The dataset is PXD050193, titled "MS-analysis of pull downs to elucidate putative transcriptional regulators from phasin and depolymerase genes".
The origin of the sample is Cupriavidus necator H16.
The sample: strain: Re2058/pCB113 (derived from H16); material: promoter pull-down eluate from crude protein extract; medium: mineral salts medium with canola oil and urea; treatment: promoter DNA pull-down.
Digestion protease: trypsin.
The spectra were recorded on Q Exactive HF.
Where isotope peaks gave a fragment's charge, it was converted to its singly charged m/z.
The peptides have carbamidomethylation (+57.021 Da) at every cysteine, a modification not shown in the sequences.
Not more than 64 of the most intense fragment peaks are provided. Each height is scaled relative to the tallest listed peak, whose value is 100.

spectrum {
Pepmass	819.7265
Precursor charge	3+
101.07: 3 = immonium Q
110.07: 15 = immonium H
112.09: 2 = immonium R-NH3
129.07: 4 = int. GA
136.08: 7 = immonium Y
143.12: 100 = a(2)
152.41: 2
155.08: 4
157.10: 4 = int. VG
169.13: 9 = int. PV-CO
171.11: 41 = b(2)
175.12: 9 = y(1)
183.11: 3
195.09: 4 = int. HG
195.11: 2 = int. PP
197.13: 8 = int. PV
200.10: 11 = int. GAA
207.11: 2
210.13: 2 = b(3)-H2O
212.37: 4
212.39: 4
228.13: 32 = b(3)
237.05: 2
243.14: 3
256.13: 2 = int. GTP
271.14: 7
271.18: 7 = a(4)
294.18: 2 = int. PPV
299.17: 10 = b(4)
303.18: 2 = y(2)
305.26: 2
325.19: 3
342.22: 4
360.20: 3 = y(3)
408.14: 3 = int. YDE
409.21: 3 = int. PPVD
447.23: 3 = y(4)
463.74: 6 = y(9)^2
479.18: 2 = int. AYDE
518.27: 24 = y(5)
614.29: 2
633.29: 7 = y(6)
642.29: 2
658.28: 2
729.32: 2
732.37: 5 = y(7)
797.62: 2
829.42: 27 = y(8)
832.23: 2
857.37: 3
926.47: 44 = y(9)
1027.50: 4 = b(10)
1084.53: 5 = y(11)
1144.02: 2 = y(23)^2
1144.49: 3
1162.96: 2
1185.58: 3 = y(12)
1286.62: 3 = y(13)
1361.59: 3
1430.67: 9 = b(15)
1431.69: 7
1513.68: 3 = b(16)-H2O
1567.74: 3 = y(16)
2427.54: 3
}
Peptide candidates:
- AVGAAYDEIHGSTTGTPPVDASGQR | confident
PTMs: none | Elemental formula: C103H161N31O39 | Calculated monoisotopic mass: 2456.1568 Da | Error: +0.4 ppm | Intensity explained: 86% | Bond coverage: 18 of 24 | Protein's organism: Cupriavidus necator | Cleavage: one end was not made by the enzyme | Residues the ladder does not order: A1-V2, A5-I9, G11-S12